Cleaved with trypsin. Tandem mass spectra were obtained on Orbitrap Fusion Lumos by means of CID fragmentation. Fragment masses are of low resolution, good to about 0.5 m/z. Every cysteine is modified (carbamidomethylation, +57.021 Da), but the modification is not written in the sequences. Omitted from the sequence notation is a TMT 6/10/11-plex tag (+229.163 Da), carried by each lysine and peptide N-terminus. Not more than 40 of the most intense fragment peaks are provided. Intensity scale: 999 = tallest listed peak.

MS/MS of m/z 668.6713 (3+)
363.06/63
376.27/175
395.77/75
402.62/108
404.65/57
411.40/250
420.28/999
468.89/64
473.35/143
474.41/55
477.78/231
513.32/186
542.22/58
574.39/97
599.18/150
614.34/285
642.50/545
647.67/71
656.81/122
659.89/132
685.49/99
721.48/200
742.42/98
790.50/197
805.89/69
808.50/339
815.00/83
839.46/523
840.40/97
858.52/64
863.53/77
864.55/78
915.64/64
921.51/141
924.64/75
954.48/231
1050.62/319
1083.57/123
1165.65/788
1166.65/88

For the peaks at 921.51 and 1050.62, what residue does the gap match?
The spacing of 129.11 matches glutamate (E), whose residue mass is 129.04.

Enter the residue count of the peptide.
Number of residues: 16.

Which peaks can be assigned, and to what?
ion	m/z
y3	376.27
y7++	420.28
y8-H2O++	468.89
y8++ or y12+++	477.78
y4	513.32
y9++	542.22
b4	574.39
y10++	599.18
y5	614.34
y11++	642.50
b5	721.48
y6	742.42
b6-H2O	790.50
b13-H2O++	805.89
b6	808.50
b13++	815.00
y7	839.46
y7 M+1	840.40
b14++	858.52
b15++	915.64
b7	921.51
y8	954.48
b8	1050.62
y9	1083.57
b9	1165.65
b9 M+1	1166.65

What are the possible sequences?
LSSGFSLEDPQTHSNR
Reliability: 99%
Other candidates: none